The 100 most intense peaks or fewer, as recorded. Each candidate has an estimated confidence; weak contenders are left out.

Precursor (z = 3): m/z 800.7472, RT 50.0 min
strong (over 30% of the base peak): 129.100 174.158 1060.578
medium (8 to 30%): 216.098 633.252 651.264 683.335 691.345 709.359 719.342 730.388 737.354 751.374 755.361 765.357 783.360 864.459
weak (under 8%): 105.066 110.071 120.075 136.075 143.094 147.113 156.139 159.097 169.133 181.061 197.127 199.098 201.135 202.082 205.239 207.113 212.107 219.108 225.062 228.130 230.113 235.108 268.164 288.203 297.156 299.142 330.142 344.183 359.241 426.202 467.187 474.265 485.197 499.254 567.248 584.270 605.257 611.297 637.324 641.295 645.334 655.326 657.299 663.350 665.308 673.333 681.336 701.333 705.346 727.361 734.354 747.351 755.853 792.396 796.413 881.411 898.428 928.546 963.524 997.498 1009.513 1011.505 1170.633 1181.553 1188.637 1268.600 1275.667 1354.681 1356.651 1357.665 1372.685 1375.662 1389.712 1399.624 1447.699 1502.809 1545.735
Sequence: TNPNSADVVLNSQPVLNYDALR
Posterior probability: 0.99
PTMs: none
Elemental formula: C103H166N30O36
Calculated monoisotopic mass: 2399.2081 Da
Precursor mass error: +4.9 ppm
Cleavages seen: 13 of 21
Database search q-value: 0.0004
Observed mass: 2399.220 Da
Termini: one end was not made by the enzyme
Order not shown by the fragments: T1-N2, P3-V9, L21-R22
Interpreted peaks: y9+ at 1060.578 | y7+ at 864.459 | y6+ at 751.374 | b2+ at 216.098 | b9+ at 898.428 | y8+ at 963.524 | int PNSAD at 485.197 | y5+ at 637.324 | y11+ at 1275.667 | int PNSADV at 584.270 | y12+ at 1389.712 | y3+ at 359.241 | y10+ at 1188.637 | y10-H2O+ at 1170.633 | y6-NH3+ at 734.354 | y12-NH3+ at 1372.685 | y13+ at 1502.809 | b6-H2O+ at 567.248 | b10+ at 1011.505 | y4+ at 474.265 | Imm-Y at 136.075 | int NSQ at 330.142 | y2+ at 288.203

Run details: The proteins were cleaved with trypsin.